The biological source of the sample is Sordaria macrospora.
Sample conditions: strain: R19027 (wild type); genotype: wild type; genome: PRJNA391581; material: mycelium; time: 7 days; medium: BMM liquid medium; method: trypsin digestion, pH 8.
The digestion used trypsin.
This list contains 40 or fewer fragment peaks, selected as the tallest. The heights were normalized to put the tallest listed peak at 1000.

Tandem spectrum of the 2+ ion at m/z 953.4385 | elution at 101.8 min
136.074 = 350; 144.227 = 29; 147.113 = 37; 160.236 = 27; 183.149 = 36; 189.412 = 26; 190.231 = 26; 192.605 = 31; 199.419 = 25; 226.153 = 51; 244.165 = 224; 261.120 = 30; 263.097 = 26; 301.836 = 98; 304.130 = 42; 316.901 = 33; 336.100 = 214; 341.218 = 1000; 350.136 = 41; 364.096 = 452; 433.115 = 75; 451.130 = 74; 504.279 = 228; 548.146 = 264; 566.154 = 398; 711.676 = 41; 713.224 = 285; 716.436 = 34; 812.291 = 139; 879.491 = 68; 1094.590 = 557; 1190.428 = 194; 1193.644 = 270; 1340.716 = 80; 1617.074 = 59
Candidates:
1. C[+39.9949]GYSDFVSQYLVYPPK (70%)
2. something else (30%)
Observed mass: 1904.862 Da
Identified fragments: 147.113 [y1] | 244.165 [y2] | 341.218 [y3] | 504.279 [y4] | 716.436 [y6] | 879.491 [y7] | 1094.590 [y9] | 1193.644 [y10] | 1340.716 [y11] | 364.096 [b3] | 451.130 [b4] | 566.154 [b5] | 713.224 [b6] | 812.291 [b7] | 1190.428 [b10] | 226.153 [y2-H2O] | 433.115 [b4-H2O] | 548.146 [b5-H2O] | 336.100 [a3] | 350.136 [internal-SDF] | 136.074 [imm(Y)]